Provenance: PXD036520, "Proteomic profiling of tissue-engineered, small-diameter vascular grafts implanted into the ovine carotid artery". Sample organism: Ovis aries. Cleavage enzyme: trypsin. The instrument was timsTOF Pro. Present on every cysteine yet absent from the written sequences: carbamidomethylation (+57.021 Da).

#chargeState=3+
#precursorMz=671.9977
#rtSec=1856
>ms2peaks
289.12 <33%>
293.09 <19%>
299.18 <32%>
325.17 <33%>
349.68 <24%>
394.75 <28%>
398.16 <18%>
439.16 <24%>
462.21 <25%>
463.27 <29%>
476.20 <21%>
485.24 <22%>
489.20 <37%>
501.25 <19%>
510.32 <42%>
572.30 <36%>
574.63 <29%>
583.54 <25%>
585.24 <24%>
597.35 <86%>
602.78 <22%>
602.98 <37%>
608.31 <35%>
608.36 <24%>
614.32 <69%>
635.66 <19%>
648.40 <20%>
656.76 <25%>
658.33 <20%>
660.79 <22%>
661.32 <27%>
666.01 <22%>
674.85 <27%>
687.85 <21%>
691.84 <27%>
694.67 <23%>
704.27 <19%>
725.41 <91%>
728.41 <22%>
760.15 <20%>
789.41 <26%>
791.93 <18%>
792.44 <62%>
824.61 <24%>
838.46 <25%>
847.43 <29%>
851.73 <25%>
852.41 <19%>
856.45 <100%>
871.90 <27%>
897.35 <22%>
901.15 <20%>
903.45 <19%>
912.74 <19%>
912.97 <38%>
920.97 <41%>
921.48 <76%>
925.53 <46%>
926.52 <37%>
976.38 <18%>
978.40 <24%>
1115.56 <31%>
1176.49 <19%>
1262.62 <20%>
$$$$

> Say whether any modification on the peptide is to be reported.
The answer is yes: acetylation on the N-terminus.

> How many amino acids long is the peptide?
It contains 16 residues.

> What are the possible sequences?
[+42.0106]-MEEECRVLSIQSHVVR [very high, 99%]

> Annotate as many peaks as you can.
- 299.18: y5++
- 439.16: b6++
- 463.27: y8++
- 510.32: y4
- 597.35: y5
- 614.32: y15+++
- 725.41: y6
- 791.93: y13++
- 847.43: y14-H2O++
- 856.45: y14++
- 920.97: y15++
- 921.48: y15++ isotope
- 925.53: y8
- 976.38: b7
- 1176.49: b9